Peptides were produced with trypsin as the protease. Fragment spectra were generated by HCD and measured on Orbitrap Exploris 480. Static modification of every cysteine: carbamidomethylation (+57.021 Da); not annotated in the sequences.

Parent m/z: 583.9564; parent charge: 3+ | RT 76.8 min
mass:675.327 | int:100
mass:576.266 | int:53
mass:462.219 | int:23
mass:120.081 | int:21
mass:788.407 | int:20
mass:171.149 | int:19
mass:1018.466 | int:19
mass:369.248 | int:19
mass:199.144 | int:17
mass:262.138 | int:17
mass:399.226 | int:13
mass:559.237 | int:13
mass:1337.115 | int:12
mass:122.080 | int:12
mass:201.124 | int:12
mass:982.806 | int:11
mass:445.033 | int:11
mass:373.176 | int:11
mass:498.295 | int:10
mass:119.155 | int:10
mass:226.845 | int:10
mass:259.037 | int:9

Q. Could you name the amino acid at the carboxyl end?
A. Lysine, symbol K.

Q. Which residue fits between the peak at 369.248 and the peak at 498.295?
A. Taking the difference yields 129.047, in agreement with glutamate (E), residue mass 129.043.

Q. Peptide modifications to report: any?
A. No modifications to list.

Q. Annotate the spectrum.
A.
ion	m/z
y2+	262.14
y4+	462.22
y5+	576.27
y6+	675.33
y7+	788.41
y9+	1018.47
b2+	199.14
b4+	369.25
b5+	498.30
y3-H2O+	373.18
y5-NH3+	559.24
a2+	171.15
immonium F	120.08

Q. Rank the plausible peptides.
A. VVVAESFDDIVNAEDK (99%)

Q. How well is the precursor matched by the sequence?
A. The deviation from the calculated m/z of 583.9562 is +0.3 ppm.

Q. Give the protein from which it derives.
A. Protein disulfide-isomerase A3 (Pdia3, P11598), residues 380 to 395.

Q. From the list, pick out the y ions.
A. y2, y4, y5, y6, y7 and y9.

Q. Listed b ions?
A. b2, b4 and b5.